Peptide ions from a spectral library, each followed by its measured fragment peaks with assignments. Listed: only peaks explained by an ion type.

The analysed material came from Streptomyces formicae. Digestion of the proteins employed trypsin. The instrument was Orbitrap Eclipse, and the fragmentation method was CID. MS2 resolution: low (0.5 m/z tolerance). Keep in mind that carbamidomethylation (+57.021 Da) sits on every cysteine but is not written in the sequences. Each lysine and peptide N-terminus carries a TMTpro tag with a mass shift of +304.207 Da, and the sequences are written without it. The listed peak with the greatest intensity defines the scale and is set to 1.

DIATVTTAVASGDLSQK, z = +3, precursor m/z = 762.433
451.30 : 0.73 y1+
452.27 : 0.09 y1+ M+1
530.27 : 0.61 b8-H2O++
539.40 : 0.31 b8++
555.29 : 0.05 y8++
561.39 : 0.05 y2-H2O+
562.34 : 0.07 y2-NH3+
579.39 : 0.63 y2+
588.81 : 0.83 b9++
604.46 : 0.06 b3+
624.32 : 1.00 b10++
648.32 : 0.06 y3-H2O+
649.36 : 0.12 y3-NH3+
666.39 : 0.86 y3+
667.77 : 0.64 b11++
687.37 : 0.20 b4-H2O+ or b12-H2O++
705.38 : 0.06 b4+
744.86 : 0.19 b13-H2O++
779.42 : 0.13 y4+
804.48 : 0.22 b5+
810.41 : 0.56 b14++
844.97 : 0.13 b15-H2O++
853.94 : 0.51 b15++
894.47 : 0.15 y5+
905.48 : 0.06 b6+
908.93 : 0.06 b16-H2O++
951.56 : 0.35 y6+
952.59 : 0.07 y6+ M+1
1006.50 : 0.06 b7+
1020.52 : 0.07 y7-H2O+
1038.54 : 0.24 y7+
1039.49 : 0.06 y7+ M+1
1077.59 : 0.20 b8+
1091.54 : 0.08 y8-H2O+
1109.58 : 0.10 y8+
1176.62 : 0.38 b9+
1177.61 : 0.14 b9+ M+1
1208.61 : 0.06 y9+
1247.68 : 0.15 b10+
Confidence: 99%

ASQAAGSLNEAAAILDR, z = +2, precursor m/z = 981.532
376.18 : 0.53 b1+
463.31 : 0.43 b2+
591.47 : 0.61 b3+
658.28 : 0.43 y6+
662.36 : 0.94 b4+
663.31 : 0.54 b4+ M+1
729.38 : 0.60 y7+
733.37 : 1.00 b5+
734.31 : 0.59 b5+ M+1
790.48 : 0.30 b6+
859.52 : 0.55 b7-H2O+
877.31 : 0.49 b7+
1086.62 : 0.62 b9-H2O+
1104.64 : 0.28 b9+
1229.74 : 0.89 y12+
1233.62 : 0.61 b10+
1300.71 : 0.44 y13+
1304.66 : 0.31 b11+
1371.76 : 0.61 y14+
1375.74 : 0.45 b12+
1376.85 : 0.33 b12+ M+1
1770.99 : 0.27 b16-NH3+
Confidence: 99%

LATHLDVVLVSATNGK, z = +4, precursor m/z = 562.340
451.34 : 0.26 y1+
508.41 : 1.00 y2+
509.45 : 0.12 y2+ M+1
622.44 : 0.36 y3+
633.99 : 0.57 b9++
683.42 : 0.67 b10++
753.40 : 0.51 b12-H2O++
Confidence: 99%

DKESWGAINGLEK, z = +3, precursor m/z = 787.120
420.31 : 0.17 b1+
451.39 : 0.43 y1+
491.25 : 0.14 b3++
580.36 : 0.56 y2+
581.33 : 0.14 y2+ M+1
627.88 : 0.11 b5++
656.55 : 0.30 b6++
692.35 : 0.59 b7++
748.92 : 1.00 b8++
750.36 : 0.48 y4+
751.40 : 0.23 y4+ M+1
805.37 : 0.31 b9++
833.91 : 0.20 b10++
864.40 : 0.41 y5+
890.39 : 0.24 b11++
955.50 : 0.38 b12++
970.56 : 0.11 y12++
977.43 : 0.12 y6+
1105.55 : 0.17 y8+
Confidence: 99%

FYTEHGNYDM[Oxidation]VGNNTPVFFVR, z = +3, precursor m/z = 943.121
421.23 : 0.17 y3+
568.37 : 0.26 y4+
577.76 : 0.23 b7++
658.79 : 0.18 b8++
716.28 : 0.81 b3+ or b9++
764.43 : 0.77 y6+
765.29 : 0.25 y6+ M+1
789.80 : 0.49 b10++
839.79 : 0.62 b11++
845.41 : 0.36 b4+
865.45 : 0.24 y7+
868.37 : 0.24 b12++
915.98 : 0.51 b13-H2O++
925.39 : 0.46 b13++
979.44 : 0.22 y8+
982.43 : 0.57 b5+
982.91 : 0.16 y17-H2O++
991.91 : 0.16 y17++
1032.94 : 0.49 b15++
1093.57 : 0.16 y9+
1133.54 : 0.16 y10-NH3+
1150.59 : 1.00 y10+
1151.62 : 0.68 y10+ M+1
1204.51 : 0.18 b18++
1249.63 : 0.29 y11+
1278.02 : 0.19 b19++
1327.57 : 0.26 b20++
1396.67 : 0.28 y12+
1397.67 : 0.23 y12+ M+1
1511.71 : 0.18 y13+
1512.68 : 0.17 y13+ M+1
Confidence: 99%